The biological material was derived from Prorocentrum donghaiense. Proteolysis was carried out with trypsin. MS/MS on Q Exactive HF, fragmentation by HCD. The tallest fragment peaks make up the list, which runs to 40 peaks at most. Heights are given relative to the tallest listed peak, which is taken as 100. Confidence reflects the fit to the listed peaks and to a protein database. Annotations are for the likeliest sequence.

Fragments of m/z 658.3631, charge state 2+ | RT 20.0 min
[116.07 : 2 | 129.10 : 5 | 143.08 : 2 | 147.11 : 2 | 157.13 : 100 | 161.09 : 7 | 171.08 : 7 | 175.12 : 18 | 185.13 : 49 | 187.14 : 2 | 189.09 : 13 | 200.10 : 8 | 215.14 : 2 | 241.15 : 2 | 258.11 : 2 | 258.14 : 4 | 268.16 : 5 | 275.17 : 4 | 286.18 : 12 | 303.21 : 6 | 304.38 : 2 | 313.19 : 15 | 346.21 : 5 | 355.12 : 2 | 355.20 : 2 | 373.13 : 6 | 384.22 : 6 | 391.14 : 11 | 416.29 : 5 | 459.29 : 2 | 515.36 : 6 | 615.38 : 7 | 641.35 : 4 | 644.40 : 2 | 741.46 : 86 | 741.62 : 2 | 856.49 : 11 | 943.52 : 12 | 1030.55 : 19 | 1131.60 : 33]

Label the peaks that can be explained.
y1 +R	175.12
y2 +K	303.21
y3 +L	416.29
y4 +V	515.36
y5 +E	644.40
y6 +P	741.46
y7 +D	856.49
y8 +S	943.52
y9 +S	1030.55
y10 +T	1131.60
b2 +AI	185.13
b3 +T	286.18
b3-H2O	268.16
b4-H2O	355.20
a2	157.13
internal TS-CO	161.09
internal TS-H2O	171.08
internal IT-CO	187.14
internal TS	189.09
internal IT	215.14
internal TSSD	391.14

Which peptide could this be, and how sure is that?
  AITSSDPEVLKR	99%

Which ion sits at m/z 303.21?
m/z 303.21 corresponds to y2, i.e. the last 2 residues (KR), charge 1+.